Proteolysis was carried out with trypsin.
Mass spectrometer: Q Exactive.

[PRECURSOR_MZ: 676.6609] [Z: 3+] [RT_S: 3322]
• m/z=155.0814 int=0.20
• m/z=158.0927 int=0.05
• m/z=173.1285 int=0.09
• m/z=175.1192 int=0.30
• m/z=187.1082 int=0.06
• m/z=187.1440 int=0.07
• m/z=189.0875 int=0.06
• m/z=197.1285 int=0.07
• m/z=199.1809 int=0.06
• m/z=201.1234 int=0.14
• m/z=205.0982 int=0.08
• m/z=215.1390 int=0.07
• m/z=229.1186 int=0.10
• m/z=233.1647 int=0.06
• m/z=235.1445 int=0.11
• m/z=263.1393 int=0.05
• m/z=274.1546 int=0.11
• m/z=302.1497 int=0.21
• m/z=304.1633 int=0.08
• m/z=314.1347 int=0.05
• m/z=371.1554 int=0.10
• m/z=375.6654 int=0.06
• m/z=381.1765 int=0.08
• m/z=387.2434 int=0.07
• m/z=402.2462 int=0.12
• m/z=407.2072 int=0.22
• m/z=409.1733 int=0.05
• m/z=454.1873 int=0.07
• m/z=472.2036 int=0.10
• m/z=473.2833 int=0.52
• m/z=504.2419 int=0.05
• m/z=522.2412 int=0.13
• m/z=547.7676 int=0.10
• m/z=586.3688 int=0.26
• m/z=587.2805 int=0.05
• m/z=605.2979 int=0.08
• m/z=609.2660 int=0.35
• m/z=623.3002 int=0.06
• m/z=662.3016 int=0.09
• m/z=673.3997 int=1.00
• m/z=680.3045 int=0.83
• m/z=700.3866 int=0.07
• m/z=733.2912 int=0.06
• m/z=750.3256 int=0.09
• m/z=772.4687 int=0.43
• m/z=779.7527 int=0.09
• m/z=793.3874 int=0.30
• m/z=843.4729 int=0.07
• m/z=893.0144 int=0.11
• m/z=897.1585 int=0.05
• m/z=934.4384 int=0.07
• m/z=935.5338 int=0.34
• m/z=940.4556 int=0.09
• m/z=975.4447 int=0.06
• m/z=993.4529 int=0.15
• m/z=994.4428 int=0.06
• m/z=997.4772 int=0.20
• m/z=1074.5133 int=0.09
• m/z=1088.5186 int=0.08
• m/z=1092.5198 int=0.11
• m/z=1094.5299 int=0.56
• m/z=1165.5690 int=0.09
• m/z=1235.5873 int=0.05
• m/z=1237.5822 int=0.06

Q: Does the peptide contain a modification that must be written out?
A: Yes, namely carbamidomethylation on C7.

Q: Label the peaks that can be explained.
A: y1-NH3 = 158.0927 | y1 = 175.1192 | b2 = 205.0982 | int(PGF) = 302.1497 | b3 = 304.1633 | y3 = 407.2072 | y10++ = 547.7676 | y5 = 609.2660 | y6 = 680.3045 | b7-NH3 = 733.2912 | b7 = 750.3256 | y7 = 793.3874 | b9 = 934.4384 | y8 = 940.4556 | y9 = 997.4772 | b11 = 1088.5186 | y10 = 1094.5299 | y11 = 1165.5690 | b12 = 1235.5873

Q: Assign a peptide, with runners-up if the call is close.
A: FGVTANC(cam)IAPGFIASDMTR (0.99)
Likely co-fragmented peptide: TSGYLTGPTDVYVSLAQVR (3+, m/z 676.35): b2 = 189.0875 | y3 = 402.2462 | b4 = 409.1733 | y4 = 473.2833 | y5 = 586.3688 | b6 = 623.3002 | y6 = 673.3997 | y7 = 772.4687 | y8 = 935.5338 | b10 = 993.4529 | b11 = 1092.5198